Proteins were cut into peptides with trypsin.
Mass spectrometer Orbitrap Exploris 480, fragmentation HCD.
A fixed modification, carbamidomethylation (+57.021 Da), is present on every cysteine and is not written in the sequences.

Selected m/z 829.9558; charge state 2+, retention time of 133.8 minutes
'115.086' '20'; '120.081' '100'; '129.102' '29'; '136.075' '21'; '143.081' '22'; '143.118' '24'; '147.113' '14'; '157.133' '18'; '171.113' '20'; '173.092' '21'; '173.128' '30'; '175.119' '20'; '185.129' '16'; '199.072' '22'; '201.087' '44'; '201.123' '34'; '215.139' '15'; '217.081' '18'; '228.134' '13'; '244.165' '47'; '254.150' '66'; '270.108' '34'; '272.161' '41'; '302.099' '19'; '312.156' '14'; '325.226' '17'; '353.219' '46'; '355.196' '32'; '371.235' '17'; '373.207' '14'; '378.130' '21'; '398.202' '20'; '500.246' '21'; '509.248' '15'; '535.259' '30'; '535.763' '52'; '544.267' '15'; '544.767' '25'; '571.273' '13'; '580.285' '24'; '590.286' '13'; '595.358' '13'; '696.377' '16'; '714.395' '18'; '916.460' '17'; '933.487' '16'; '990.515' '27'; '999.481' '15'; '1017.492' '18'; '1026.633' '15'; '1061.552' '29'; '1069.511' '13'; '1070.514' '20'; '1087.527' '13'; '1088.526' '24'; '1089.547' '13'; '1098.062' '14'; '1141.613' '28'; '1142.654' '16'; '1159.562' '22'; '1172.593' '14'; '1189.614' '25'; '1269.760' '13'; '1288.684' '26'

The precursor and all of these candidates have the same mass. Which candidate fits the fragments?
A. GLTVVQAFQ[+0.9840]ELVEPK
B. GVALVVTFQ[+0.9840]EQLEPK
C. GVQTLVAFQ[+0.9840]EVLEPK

A

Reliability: secure
Labelled peaks:
147.113 → y1+
244.165 → y2+
373.207 → y3+
714.395 → y6+
990.515 → y8+
1061.552 → y9+
1189.614 → y10+
1288.684 → y11+
171.113 → b2+
272.161 → b3+
371.235 → b4+
129.102 → y1-H2O+
355.196 → y3-H2O+
1172.593 → y10-NH3+
254.150 → b3-H2O+
353.219 → b4-H2O+
143.118 → a2+
120.081 → F immonium